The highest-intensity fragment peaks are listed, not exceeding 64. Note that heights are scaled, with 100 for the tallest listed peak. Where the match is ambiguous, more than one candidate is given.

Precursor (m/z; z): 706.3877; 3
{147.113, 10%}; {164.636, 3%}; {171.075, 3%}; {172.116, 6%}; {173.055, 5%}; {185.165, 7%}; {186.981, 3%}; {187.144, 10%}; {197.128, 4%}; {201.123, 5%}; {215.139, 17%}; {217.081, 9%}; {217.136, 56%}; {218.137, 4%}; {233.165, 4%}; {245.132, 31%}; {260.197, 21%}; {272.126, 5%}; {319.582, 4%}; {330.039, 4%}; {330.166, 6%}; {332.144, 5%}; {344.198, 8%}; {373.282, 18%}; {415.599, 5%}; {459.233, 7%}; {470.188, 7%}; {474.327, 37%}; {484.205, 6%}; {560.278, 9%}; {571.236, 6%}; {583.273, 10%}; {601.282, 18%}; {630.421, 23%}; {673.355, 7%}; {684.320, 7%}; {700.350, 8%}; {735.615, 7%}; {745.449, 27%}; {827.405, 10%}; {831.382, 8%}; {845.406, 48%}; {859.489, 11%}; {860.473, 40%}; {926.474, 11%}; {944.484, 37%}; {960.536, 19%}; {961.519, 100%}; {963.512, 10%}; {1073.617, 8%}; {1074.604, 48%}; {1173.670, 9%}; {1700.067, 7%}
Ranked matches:
* MLVDSLGDIVITN(deam)DGVTILK	almost certain
Modifications: deamidation on N13; Explained intensity: 70%; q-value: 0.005; Order not shown by the fragments: M1-L2, S5-D8, G15-V16
Matched peaks:
147.113,y1
173.055,int GD
187.144,y3²⁺
197.128,int IT-H2O
201.123,int SL
215.139,int IT
217.081,int TN(deam)
217.136,a2
218.137,a2 isotope
245.132,b2
260.197,y2
272.126,int DGV
330.166,int ITN(deam)
344.198,b3
373.282,y3
459.233,b4
474.327,y4
630.421,y6
745.449,y7
831.382,b8
860.473,y8
926.474,b9-H2O
944.484,b9
961.519,y9
1074.604,y10
1173.670,y11

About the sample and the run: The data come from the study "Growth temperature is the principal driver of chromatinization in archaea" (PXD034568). The study asks what drives the large variation in nucleoid-associated protein (NAP) abundance across archaea, combining phylogenomics with quantitative proteomics. This deposit holds whole-cell extract proteomes of Methanomassiliicoccus luminyensis, used to measure relative NAP investment as a fraction of total protein. The sample: organism: Methanomassiliicoccus luminyensis; strain: DSM 25720; material: cells; extract: whole cell extract; time: 10 days growth. Protein cleavage by trypsin. Fragmentation by HCD; spectra measured on Q Exactive.